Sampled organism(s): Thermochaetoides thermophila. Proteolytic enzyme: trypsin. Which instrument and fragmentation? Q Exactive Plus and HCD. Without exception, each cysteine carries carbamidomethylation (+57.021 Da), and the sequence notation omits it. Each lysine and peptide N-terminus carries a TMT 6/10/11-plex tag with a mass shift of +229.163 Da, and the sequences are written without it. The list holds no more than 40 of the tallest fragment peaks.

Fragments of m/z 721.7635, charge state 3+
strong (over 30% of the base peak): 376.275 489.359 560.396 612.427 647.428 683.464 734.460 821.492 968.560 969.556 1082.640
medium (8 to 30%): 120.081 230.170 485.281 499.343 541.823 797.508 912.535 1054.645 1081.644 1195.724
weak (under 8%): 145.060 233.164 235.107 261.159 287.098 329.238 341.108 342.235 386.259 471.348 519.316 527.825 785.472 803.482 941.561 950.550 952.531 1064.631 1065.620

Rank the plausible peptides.
VGILANN(+0.98)GILFSSSALK - very strong, 99%

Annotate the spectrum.
imm(F): 120.08
whole tag: 230.17
int(LF-CO): 233.16
int(FS): 235.11
int(LF): 261.16
int(NN(+0.98)G): 287.10
b1: 329.24
y1: 376.28
b2: 386.26
a3: 471.35
y2: 489.36
b3: 499.34
y3: 560.40
b4: 612.43
y4: 647.43
b5: 683.46
y5: 734.46
b6: 797.51
y6-H2O: 803.48
y6: 821.49
b7: 912.54
a8: 941.56
y7-H2O: 950.55
b8-NH3: 952.53
y7: 968.56
b8: 969.56
a9: 1054.65
b9-H2O: 1064.63
b9-NH3: 1065.62
y8: 1081.64
b9: 1082.64
b10: 1195.72

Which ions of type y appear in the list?
y1, y2, y3, y4, y5, y6, y7 and y8.

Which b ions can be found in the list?
b1, b2, b3, b4, b5, b6, b7, b8, b9 and b10.

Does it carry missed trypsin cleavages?
No site was missed.